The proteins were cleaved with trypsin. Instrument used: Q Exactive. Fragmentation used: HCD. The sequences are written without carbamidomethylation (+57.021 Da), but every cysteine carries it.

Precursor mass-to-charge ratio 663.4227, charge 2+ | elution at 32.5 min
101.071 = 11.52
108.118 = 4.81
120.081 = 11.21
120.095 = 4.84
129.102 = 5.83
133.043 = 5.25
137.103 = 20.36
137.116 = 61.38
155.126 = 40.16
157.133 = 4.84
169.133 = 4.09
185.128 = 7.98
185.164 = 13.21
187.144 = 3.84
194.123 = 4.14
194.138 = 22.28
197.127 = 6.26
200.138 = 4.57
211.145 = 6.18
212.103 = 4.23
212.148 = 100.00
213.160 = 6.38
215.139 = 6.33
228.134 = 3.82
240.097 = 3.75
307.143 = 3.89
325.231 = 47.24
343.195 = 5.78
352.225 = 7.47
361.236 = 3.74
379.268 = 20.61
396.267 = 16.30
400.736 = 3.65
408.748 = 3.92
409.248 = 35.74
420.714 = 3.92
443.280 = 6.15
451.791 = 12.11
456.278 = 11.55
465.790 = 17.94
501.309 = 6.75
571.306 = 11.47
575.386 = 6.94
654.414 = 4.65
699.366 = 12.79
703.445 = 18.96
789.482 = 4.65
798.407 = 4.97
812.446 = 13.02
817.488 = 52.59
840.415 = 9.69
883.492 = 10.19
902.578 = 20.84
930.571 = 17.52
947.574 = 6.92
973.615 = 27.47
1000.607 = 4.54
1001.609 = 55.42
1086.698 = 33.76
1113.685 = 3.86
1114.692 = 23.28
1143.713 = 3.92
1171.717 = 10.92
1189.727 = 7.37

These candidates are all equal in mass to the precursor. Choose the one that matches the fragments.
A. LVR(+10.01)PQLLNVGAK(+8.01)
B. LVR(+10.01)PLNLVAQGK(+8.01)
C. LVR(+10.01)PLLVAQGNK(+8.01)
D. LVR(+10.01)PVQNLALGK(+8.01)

D - LVR(+10.01)PVQNLALGK(+8.01). Looking at matched b and y ions, we get 6 for A, 10 for B, 6 for C and 19 for D.

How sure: 0.99
Ions assigned: 101.071 imm Q | 137.116 y1-H2O | 155.126 y1 | 157.133 internal-LA-CO | 169.133 internal-PV-CO | 185.128 internal-LA | 185.164 a2 | 194.138 y2-H2O | 197.127 internal-PV | 200.138 internal-VQ-CO | 212.148 y2 | 213.160 b2 | 228.134 internal-VQ | 325.231 y3 | 352.225 b6^2+ | 379.268 b3 | 396.267 y4 | 400.736 b7-NH3^2+ | 409.248 b7^2+ | 465.790 b8^2+ | 501.309 b9^2+ | 575.386 b5 | 654.414 parent-H2O^2+ | 703.445 b6 | 817.488 b7 | 902.578 a8 | 930.571 b8 | 947.574 y9 | 973.615 a9 | 1001.609 b9 | 1086.698 a10 | 1113.685 y10 | 1114.692 b10 | 1143.713 a11 | 1171.717 b11